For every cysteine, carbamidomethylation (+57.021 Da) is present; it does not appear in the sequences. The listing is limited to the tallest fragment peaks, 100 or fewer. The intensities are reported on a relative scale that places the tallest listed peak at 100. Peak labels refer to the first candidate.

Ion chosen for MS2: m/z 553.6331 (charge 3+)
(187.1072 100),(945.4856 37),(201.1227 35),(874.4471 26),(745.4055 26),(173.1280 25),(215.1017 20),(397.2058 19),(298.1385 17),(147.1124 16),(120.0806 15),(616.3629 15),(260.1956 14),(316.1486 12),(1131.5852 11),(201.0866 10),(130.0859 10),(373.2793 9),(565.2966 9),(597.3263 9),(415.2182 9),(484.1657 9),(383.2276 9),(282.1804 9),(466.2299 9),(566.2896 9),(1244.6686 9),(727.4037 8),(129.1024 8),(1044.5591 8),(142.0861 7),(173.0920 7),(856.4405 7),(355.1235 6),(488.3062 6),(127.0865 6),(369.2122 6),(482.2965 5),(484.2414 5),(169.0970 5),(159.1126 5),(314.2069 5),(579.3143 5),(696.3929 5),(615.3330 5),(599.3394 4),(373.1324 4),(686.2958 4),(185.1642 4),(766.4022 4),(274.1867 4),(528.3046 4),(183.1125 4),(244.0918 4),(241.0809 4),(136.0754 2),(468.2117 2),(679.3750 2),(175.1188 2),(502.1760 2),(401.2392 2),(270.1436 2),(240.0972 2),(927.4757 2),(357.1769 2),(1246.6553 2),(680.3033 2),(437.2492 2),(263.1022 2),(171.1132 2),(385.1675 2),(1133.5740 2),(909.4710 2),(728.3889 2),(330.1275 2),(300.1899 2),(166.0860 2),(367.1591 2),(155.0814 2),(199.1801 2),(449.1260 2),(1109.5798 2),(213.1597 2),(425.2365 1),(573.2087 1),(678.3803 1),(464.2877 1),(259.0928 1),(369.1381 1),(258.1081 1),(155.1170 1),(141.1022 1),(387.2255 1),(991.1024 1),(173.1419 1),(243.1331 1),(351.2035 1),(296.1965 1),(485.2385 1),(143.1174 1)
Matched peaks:
y1+: 147.1124
y2+: 260.1956
y3+: 373.2793
y4+: 488.3062
y5+: 616.3629
y6+: 745.4055
y7+: 874.4471
y8+: 945.4856
y9+: 1044.5591
y10+: 1131.5852
y11+: 1244.6686
b2+: 215.1017
b3+: 316.1486
b4+: 415.2182
b5+: 528.3046
b6+: 615.3330
y1-H2O+: 129.1024
y1-NH3+: 130.0859
y5-NH3+: 599.3394
y7-H2O+: 856.4405
y8-H2O+: 927.4757
b3-H2O+: 298.1385
b4-H2O+: 397.2058
b6-H2O+: 597.3263
b7-H2O+: 696.3929
a2+: 187.1072
a4+: 387.2255
int(VA-CO): 143.1174
int(VA): 171.1132
int(AE-CO): 173.0920
int(VT-CO): 173.1280
int(VT-H2O): 183.1125
int(VL-CO): 185.1642
int(AE): 201.0866
int(VT): 201.1227
int(VL): 213.1597
int(EQ-H2O): 240.0972
int(EE-H2O): 241.0809
int(QD): 244.0918
int(EQ): 258.1081
int(EE): 259.0928
int(VTV-H2O): 282.1804
int(TVL-H2O): 296.1965
int(VTV): 300.1899
int(TVL): 314.2069
int(AEE): 330.1275
int(EQD-H2O): 355.1235
int(QDL): 357.1769
int(EQD): 373.1324
int(TVLS): 401.2392
int(EEQD): 502.1760
ID: DVTVLSVAEEQDLLK [0.99]
Molecular formula: C72H123N17O27
Calculated mass: 1657.8774 Da
Mass error: +0.0 ppm
Intensity explained: 75%
From protein: Zinc finger protein 638 (ZNF638, Q14966)
Location: 1662-1676
Order taken from the database: D1-V2

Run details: In terms of species, the sample is from Homo sapiens. Experimental condition: strain: K562; treatment: none (nuclear proteome); extract: nuclear extract, FASP digest; method: label-free, SAX fractionation; fraction: SAX pH 3. The digestion used trypsin. Fragmentation technique: HCD.